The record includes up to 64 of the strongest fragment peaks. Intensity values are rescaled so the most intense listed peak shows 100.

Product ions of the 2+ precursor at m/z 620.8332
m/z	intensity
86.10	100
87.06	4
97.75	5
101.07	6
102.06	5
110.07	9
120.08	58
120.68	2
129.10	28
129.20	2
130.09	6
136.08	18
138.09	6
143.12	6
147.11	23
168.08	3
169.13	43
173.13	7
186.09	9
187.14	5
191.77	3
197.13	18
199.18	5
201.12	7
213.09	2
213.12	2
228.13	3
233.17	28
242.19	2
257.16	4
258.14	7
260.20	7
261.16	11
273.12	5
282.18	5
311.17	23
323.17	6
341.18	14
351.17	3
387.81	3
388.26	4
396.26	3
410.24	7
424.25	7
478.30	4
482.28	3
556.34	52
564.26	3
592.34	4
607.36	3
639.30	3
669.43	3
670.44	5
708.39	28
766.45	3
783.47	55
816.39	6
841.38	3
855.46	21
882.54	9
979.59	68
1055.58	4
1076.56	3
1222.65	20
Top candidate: QGSLFTEAFLK (99%)
Mass error: +1.5 ppm
Source protein: LysM domain-containing protein (SAMN05444388_103230, A0A1M5KVG6)
Precursor neutral mass: 1239.652 Da
Labelled peaks: 86.10 is immonium L/I; 101.07 is a1; 102.06 is immonium E; 120.08 is immonium F; 129.10 is y1-H2O; 130.09 is y1-NH3; 147.11 is y1; 168.08 is b2-H2O; 186.09 is b2; 242.19 is y2-H2O; 258.14 is internal GSL; 260.20 is y2; 273.12 is b3; 478.30 is y4; 708.39 is y6; 816.39 is b8-H2O; 855.46 is y7; 1055.58 is y9; 1076.56 is b10-H2O

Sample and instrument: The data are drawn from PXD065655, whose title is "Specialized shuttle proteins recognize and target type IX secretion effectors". Material from Flavobacterium johnsoniae was analysed. Protease: trypsin. Data were collected on Q Exactive Plus. Fragment peaks have been charge-reduced to 1+ wherever their charge could be determined.